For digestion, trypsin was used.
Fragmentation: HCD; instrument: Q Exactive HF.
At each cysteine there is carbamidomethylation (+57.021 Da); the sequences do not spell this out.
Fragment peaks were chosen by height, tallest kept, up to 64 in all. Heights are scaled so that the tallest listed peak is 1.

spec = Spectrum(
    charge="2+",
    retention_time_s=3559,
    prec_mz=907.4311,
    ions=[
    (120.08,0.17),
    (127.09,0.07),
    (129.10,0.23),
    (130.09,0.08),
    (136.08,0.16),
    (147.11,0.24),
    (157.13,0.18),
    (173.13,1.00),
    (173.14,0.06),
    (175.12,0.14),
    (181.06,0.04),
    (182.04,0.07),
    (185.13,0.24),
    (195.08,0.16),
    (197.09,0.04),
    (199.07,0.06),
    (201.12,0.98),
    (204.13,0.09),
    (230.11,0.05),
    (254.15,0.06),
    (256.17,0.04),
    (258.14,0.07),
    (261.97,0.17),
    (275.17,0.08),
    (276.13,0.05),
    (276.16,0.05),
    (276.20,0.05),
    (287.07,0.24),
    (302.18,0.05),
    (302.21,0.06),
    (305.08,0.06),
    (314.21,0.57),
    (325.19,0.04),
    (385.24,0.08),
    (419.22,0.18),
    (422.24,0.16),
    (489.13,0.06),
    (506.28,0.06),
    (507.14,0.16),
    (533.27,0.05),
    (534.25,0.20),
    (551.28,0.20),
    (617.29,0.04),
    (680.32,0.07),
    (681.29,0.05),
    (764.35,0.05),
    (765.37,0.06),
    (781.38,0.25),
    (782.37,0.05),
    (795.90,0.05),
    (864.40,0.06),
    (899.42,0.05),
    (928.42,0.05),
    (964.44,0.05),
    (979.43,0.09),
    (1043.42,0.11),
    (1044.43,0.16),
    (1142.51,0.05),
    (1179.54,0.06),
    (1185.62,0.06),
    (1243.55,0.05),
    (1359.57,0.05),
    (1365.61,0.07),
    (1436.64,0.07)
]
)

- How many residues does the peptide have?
  16 residues long.

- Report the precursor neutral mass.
  Neutral mass: 1812.848 Da; formula: (m/z − 1.00728) × 2.

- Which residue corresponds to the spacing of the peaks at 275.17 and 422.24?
  The step is 147.07; phenylalanine (F) has residue mass 147.07 and matches it.

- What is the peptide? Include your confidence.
  1. SILAADSIDM(ox)TEEFQK (0.99)

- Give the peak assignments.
  F immonium at 120.08, y(1)-H2O at 129.10, y(1)-NH3 at 130.09, y(1) at 147.11, internal LA-CO at 157.13, a(2) at 173.13, internal LA at 185.13, b(2) at 201.12, internal LAA at 256.17, y(2)-NH3 at 258.14, y(2) at 275.17, internal FQ at 276.13, b(3) at 314.21, b(4) at 385.24, y(3) at 422.24, y(4)-H2O at 533.27, y(4)-NH3 at 534.25, y(4) at 551.28, y(5) at 680.32, y(6)-NH3 at 764.35, y(6) at 781.38, y(7) at 928.42, y(10) at 1243.55, y(12)-CH4SO at 1365.61, y(13)-CH4SO at 1436.64

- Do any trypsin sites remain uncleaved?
  None.

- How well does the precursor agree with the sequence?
  The calculated m/z is 907.4298, so the error is +1.4 ppm.

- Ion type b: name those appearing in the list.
  b2, b3 and b4.